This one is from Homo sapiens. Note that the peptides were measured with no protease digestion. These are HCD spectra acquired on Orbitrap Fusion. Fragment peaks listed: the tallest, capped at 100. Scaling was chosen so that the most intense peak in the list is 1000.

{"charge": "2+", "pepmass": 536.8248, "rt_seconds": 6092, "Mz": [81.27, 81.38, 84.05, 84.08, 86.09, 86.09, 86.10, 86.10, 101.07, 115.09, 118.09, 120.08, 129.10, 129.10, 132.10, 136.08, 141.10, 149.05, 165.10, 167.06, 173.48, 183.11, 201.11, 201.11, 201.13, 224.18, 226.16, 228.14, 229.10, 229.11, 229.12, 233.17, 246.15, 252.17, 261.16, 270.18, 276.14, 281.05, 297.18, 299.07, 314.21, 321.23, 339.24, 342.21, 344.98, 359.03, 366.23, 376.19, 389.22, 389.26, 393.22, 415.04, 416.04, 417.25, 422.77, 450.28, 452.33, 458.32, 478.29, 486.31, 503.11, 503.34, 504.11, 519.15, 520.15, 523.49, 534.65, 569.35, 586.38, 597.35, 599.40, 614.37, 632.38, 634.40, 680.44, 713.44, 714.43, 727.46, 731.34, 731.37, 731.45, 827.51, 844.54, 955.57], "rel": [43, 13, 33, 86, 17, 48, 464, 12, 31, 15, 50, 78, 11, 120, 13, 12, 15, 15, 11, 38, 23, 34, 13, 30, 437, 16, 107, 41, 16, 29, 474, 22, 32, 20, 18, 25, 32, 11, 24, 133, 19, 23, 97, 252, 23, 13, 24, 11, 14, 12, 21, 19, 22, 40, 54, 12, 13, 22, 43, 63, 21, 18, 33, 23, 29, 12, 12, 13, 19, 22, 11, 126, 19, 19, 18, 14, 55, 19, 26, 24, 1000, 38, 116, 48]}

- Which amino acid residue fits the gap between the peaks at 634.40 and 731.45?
  Measured gap 97.05 versus residue mass 97.05: a match to proline (P).

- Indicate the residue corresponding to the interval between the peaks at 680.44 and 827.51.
  The gap is 147.07, which matches phenylalanine (F), residue mass 147.07.

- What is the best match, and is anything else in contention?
  DLIPKLFQV
Probability: 99%
Other possibilities: none close

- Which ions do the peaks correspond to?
  Q-NH3 immonium = 84.05, K-NH3 immonium = 84.08, L/I immonium = 86.10, Q immonium = 101.07, y1 = 118.09, F immonium = 120.08, a2 = 201.13, int(PK) = 226.16, y2-H2O = 228.14, b2 = 229.12, int(LF-CO) = 233.17, y2 = 246.15, int(LF) = 261.16, int(FQ) = 276.14, a3 = 314.21, int(IPK) = 339.24, b3 = 342.21, y6++ = 366.23, y3-NH3 = 376.19, int(LFQ) = 389.22, int(KLF) = 389.26, y3 = 393.22, y7++ = 422.77, int(LIPK) = 452.33, b8++ = 478.29, int(PKLF) = 486.31, int(PKLFQ) = 614.37, y5 = 634.40, b6 = 680.44, y6-NH3 = 714.43, y6 = 731.45, b7 = 827.51, y7 = 844.54, b8 = 955.57

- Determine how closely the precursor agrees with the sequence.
  The calculated m/z equals 536.8237; accordingly, the error equals +2.1 ppm.

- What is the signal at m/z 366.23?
  m/z: 366.23 | Ion: y6++ | Description: the last 6 residues (PKLFQV), charge 2+